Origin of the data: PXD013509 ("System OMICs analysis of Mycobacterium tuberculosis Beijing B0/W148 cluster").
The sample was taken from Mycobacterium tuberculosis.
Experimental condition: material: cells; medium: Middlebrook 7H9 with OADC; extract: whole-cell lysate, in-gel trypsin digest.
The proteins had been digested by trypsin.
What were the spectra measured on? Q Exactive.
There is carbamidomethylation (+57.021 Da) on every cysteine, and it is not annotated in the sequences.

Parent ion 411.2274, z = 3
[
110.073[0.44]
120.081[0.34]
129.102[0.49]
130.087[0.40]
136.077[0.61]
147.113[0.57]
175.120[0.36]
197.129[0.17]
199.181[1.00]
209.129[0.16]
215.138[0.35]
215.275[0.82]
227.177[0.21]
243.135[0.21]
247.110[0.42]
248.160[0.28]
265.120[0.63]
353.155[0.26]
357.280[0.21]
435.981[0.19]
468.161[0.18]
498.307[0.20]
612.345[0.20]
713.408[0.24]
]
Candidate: LIEYTNHLTK
Posterior probability: 99%
PTMs: none
Molecular formula: C56H90N14O17
Share of listed intensity explained: 72%
Cleavages seen: 6 of 9
Protein: Leucine--tRNA ligase (leuS, P9WFV1)
Organism: Mycobacterium tuberculosis
Order not shown by the fragments: E3-Y4, H7-L8
Assignments: 199.181 is a(2), 265.120 is internal-YT, 136.077 is Y immonium, 147.113 is y(1), 129.102 is y(1)-18, 110.073 is H immonium, 247.110 is internal-YT-18, 130.087 is y(1)-17, 215.138 is internal-LT, 248.160 is y(2), 713.408 is y(6), 243.135 is internal-IE, 227.177 is b(2), 498.307 is y(4), 612.345 is y(5), 197.129 is internal-LT-18